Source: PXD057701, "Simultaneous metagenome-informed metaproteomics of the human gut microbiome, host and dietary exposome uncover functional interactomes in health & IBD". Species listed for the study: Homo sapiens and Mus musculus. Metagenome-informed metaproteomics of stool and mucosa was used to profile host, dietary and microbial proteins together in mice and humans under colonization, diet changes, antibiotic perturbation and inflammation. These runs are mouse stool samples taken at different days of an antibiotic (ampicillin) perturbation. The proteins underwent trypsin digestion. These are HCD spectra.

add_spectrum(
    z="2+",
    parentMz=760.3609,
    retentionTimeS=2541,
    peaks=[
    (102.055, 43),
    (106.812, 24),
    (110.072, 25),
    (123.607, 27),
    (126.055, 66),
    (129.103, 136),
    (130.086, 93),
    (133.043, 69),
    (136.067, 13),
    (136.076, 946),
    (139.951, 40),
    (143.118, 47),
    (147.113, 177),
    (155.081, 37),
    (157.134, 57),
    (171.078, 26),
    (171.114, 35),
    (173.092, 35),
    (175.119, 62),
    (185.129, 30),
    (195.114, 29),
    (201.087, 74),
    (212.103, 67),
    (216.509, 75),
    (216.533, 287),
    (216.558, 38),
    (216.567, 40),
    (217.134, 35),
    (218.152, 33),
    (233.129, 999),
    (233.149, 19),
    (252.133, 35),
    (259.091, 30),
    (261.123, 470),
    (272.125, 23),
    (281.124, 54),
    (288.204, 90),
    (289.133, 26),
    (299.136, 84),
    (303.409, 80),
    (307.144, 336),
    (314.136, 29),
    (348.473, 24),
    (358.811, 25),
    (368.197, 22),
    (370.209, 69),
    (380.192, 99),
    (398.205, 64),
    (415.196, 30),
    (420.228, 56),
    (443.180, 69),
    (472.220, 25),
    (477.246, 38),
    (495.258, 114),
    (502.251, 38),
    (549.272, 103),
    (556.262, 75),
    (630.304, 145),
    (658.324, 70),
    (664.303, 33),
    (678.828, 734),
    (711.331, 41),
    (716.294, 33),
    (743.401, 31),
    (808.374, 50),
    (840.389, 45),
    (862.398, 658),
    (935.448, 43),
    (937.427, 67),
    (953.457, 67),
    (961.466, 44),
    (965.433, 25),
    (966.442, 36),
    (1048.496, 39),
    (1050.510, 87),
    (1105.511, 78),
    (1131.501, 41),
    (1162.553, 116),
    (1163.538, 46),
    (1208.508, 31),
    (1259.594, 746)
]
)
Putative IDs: {"YPPGGSVPTDEIC(+57.02)K": 0.99}
Mods: carbamidomethylation on C13
Chemical formula: C66H102N16O23S
Calculated mass: 1518.7024 Da
Intensity explained: 75%
Cleavages seen: 12 of 13
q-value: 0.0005
Observed mass: 1518.707 Da
Order not fixed by the main ion series: P8-T9
Fragment ions: y1 +K = 147.113; y2 +C(+57.02) = 307.144; y3 +I = 420.228; y4 +E = 549.272; y5 +D = 664.303; y7 +PT = 862.398; y8 +V = 961.466; y9 +S = 1048.496; y10 +G = 1105.511; y11 +G = 1162.553; y12 +P = 1259.594; y12(2+) = 630.304; y13(2+) +P = 678.828; b2 +YP = 261.123; b4 +PG = 415.196; b5 +G = 472.220; b7 +SV = 658.324; y1-H2O = 129.103; y1-NH3 = 130.086; y2-H2O = 289.133; a2 = 233.129; int PG = 155.081; int PP = 195.114; int PGG = 212.103; int PPG = 252.133; int PGGS = 299.136; int PTD = 314.136; int PGGSV = 398.205; int PTDE = 443.180; int PPGGSV = 495.258; int PTDEI = 556.262; int PTDEIC(+57.02) = 716.294; imm E = 102.055; imm C(cam) = 133.043; imm Y = 136.076